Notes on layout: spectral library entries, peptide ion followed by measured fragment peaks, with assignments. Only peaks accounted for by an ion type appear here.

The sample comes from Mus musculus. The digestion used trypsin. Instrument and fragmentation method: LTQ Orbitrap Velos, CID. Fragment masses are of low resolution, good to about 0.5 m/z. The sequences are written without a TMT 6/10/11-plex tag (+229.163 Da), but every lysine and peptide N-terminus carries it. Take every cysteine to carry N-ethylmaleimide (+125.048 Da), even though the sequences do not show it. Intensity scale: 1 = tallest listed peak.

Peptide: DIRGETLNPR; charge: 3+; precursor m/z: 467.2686
345.21 0.364 [b_1]
400.65 0.023 [b_5++]
458.31 0.022 [b_2]
461.31 0.037 [precursor-H2O+++]
528.39 1.000 [y_9++]
564.86 0.066 [b_8++]
600.31 0.026 [y_5]
786.33 0.027 [y_7]
Conf.: secure, 99%

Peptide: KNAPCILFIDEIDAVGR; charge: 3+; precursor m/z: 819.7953
386.96 0.194 [b_3++]
402.24 0.202 [y_4]
549.36 0.314 [b_5++]
605.96 0.426 [b_6++]
630.47 0.136 [y_6]
662.40 1.000 [b_7++]
735.81 0.603 [b_8++]
759.33 0.214 [y_7]
772.60 0.176 [b_3]
792.48 0.290 [b_9++]
850.07 0.464 [b_10++]
869.69 0.156 [b_4]
874.46 0.551 [y_8]
875.52 0.172 [y_8 iso1]
914.59 0.296 [b_11++]
987.46 0.429 [y_9]
988.41 0.183 [y_9 iso1]
1028.56 0.495 [b_13++]
1134.47 0.444 [y_10]
1135.52 0.138 [y_10 iso1]
1247.53 0.198 [y_11]
Conf.: secure, 99%